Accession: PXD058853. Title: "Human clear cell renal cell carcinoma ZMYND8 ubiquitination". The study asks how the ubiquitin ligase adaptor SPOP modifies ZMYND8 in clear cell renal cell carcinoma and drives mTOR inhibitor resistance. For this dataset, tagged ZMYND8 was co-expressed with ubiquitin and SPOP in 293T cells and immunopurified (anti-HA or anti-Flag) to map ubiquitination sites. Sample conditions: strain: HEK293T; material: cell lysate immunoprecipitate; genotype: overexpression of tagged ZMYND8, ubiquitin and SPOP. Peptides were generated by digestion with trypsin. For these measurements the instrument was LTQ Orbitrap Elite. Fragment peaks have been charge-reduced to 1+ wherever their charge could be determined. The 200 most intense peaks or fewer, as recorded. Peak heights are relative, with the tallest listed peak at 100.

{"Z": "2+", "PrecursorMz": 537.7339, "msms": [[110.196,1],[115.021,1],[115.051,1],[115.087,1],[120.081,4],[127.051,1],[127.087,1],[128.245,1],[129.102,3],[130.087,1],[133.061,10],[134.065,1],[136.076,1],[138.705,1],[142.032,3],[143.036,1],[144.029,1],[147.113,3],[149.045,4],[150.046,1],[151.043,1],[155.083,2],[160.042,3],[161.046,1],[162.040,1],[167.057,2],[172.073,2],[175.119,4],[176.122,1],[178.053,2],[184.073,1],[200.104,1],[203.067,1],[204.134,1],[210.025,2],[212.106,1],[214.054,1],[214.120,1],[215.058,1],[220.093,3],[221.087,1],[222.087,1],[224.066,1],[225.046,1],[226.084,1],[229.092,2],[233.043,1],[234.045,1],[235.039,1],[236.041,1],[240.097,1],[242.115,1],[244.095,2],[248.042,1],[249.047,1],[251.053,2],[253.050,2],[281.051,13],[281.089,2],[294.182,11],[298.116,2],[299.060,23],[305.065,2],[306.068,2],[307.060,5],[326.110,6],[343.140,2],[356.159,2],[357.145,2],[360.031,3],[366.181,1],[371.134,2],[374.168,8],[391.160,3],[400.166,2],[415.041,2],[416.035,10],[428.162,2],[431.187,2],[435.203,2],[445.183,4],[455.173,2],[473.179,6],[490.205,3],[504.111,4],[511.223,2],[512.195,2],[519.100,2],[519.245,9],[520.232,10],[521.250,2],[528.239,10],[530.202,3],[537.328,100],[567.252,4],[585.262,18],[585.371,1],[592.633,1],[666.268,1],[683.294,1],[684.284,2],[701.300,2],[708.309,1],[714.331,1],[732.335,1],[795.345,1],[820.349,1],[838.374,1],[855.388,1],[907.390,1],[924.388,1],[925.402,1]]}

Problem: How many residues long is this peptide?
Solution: It has 13 residues.

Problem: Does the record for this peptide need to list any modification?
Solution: No reportable modification.

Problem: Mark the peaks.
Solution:
- 115.051: b2
- 120.081: imm F
- 133.061: y1
- 134.065: y1 isotope
- 172.073: b3
- 203.067: y2-NH3
- 220.093: y2
- 229.092: b4
- 242.115: int. PGS
- 326.110: b5-NH3
- 343.140: b5
- 356.159: y4-H2O
- 357.145: y4-NH3
- 374.168: y4
- 431.187: y5
- 473.179: b6-NH3
- 490.205: b6
- 511.223: y6-NH3
- 528.239: y6
- 530.202: b7-NH3
- 567.252: y7-H2O
- 585.262: y7
- 683.294: b9-H2O
- 684.284: b9-NH3
- 701.300: b9
- 714.331: y8-H2O
- 732.335: y8
- 855.388: b11
- 924.388: b12-H2O

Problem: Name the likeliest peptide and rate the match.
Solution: {"GGGGNFGPGPGSN": "99%"}

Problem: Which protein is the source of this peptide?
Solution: Heterogeneous nuclear ribonucleoproteins A2/B1 (HNRNPA2B1, P22626), residues 214 to 226.

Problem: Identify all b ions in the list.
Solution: b2, b3, b4, b5, b6, b9 and b11.

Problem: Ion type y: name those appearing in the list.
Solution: y1, y2, y4, y5, y6, y7 and y8.